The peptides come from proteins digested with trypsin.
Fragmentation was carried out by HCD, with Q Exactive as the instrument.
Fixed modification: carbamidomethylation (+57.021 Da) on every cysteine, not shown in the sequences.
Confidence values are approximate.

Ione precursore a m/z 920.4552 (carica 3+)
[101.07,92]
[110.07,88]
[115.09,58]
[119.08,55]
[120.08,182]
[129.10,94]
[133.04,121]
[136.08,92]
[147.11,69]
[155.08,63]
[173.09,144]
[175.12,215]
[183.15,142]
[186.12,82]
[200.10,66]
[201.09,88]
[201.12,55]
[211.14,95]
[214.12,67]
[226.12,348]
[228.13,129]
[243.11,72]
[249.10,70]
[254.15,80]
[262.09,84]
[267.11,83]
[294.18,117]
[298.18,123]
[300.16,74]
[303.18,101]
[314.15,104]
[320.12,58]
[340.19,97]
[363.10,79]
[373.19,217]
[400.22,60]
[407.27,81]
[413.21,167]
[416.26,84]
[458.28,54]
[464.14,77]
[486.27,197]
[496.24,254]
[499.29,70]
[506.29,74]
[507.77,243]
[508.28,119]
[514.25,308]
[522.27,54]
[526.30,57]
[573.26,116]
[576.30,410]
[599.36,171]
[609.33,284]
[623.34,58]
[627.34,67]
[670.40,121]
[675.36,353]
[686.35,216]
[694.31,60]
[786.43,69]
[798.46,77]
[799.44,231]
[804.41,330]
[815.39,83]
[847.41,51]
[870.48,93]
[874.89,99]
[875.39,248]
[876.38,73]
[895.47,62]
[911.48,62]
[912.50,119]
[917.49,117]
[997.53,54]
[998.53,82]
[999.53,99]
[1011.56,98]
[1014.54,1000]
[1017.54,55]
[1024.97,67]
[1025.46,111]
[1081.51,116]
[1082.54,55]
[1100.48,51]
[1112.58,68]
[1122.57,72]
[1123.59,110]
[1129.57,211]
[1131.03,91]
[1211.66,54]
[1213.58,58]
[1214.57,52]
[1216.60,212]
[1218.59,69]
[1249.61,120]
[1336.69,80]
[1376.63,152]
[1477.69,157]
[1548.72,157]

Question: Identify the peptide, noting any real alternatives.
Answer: {"AEPQFLLAQNVATCSDPLEVCLQR": "confident"}

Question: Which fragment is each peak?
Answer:
175.12  y1
303.18  y2
416.26  y3
576.30  y4
675.36  y5
804.41  y6
917.49  y7
1014.54  y8
507.77  y8²⁺
1129.57  y9
1216.60  y10
1376.63  y11
1477.69  y12
1548.72  y13
201.09  b2
573.26  b5
686.35  b6
799.44  b7
870.48  b8
998.53  b9
1112.58  b10
997.53  y8-NH3
815.39  y14-H2O²⁺
173.09  a2
183.15  int PL-CO
186.12  int NV-CO
200.10  int AQ
211.14  int PL
214.12  int NV
226.12  int PQ
243.11  int QN
262.09  int TC
314.15  int AQN
340.19  int PLE
363.10  int CSD
373.19  int PQF
464.14  int TCSD
486.27  int PQFL
599.36  int PQFLL
670.40  int PQFLLA
101.07  imm Q
120.08  imm F
133.04  imm C(cam)
999.53  b9+i